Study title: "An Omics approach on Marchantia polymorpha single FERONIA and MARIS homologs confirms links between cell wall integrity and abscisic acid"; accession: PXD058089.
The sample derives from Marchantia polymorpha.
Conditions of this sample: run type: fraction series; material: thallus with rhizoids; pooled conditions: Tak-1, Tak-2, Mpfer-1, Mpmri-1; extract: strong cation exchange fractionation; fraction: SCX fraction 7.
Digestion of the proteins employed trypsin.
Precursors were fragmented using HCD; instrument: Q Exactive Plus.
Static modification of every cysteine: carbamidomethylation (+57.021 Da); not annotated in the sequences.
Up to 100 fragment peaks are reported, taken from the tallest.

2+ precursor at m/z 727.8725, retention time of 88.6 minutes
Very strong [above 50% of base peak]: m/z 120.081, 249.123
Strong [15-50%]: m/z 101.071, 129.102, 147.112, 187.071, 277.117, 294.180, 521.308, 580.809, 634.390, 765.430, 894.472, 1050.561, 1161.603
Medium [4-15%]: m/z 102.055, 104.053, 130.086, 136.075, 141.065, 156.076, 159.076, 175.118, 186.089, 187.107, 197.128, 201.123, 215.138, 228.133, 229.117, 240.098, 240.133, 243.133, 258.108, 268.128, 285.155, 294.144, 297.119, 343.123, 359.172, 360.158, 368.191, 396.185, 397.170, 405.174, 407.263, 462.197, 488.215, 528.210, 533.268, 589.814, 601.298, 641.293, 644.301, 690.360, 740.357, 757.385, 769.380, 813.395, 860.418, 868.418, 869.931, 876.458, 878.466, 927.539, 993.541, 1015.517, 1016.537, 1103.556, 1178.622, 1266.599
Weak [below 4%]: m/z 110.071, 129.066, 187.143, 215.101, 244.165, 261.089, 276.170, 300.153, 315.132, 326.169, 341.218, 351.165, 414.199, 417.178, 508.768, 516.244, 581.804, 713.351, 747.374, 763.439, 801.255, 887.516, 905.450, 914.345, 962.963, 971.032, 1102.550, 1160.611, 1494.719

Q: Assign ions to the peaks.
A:
120.081  Imm-F
249.123  a2
1050.561  y9
277.117  b2
894.472  y7
101.071  Imm-Q
580.809  y10-H2O++
294.180  y2
765.430  y6
521.308  y4
147.112  y1
634.390  y5
1161.603  y10-NH3
129.102  y1-H2O
1178.622  y10
102.055  Imm-E
258.108  int EQ
993.541  y8
240.098  int EQ-H2O
285.155  int QGV
407.263  y3
405.174  b3
462.197  b4
359.172  int MLN
876.458  y7-H2O
130.086  y1-NH3
228.133  int LN
488.215  int EMLN
229.117  int VE
589.814  y10++
104.053  Imm-M
360.158  int VEM
201.123  int VE-CO
414.199  int EQGV
276.170  y2-H2O
261.089  int EM
341.218  int LNI
1160.611  y10-H2O
417.178  int GVEM

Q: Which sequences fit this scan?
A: FEQGVEMLNIFK
Conf.: 0.99
Lower-ranked matches: nothing close

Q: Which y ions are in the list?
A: y1, y2, y3, y4, y5, y6, y7, y8, y9 and y10.

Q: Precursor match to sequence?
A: Against the calculated m/z of 727.8710, the error is +2.0 ppm.

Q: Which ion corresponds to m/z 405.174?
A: The ion b3 accounts for m/z 405.174: the first 3 residues (FEQ), charge 1+.

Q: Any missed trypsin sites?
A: None were missed.